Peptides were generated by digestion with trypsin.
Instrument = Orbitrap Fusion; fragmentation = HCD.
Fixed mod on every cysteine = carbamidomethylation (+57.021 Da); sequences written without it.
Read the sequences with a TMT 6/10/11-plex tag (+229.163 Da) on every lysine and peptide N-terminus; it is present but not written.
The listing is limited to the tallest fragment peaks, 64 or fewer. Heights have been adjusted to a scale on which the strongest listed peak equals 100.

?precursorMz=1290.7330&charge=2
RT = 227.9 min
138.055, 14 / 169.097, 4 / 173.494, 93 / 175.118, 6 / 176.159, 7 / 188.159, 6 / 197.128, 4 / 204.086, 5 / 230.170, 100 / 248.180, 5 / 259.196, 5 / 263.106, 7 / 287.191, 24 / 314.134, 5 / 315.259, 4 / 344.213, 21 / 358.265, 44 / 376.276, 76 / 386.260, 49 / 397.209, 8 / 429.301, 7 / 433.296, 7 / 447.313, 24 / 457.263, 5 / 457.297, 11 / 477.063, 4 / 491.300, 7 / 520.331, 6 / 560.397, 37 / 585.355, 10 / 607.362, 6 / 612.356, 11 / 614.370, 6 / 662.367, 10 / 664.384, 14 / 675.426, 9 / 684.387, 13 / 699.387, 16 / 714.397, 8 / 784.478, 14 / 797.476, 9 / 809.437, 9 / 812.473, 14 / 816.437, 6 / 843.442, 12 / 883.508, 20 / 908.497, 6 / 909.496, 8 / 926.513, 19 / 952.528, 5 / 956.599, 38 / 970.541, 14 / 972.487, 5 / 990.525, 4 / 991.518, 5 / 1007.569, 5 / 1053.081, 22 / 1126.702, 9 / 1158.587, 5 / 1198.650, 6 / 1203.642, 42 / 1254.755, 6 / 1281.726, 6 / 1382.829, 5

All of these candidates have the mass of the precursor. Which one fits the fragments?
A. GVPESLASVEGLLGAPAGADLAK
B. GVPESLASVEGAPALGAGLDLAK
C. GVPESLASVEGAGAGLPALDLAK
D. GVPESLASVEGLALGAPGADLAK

The answer is C, GVPESLASVEGAGAGLPALDLAK.

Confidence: 99%
Assigned peaks:
mz,ion
376.276,y_1
447.313,y_2
560.397,y_3
675.426,y_4
956.599,y_7
1126.702,y_9
1254.755,y_11
1382.829,y_13
287.191,b_1
386.260,b_2
612.356,b_4
699.387,b_5
812.473,b_6
883.508,b_7
970.541,b_8
1198.650,b_10
429.301,y_2-H2O
952.528,b_8-H2O
259.196,a_1
358.265,a_2
784.478,a_6
1281.726,precursor-H2O++
169.097,int(PA)
197.128,int(VP)
314.134,int(PES)
397.209,int(PALD)
230.170,whole tag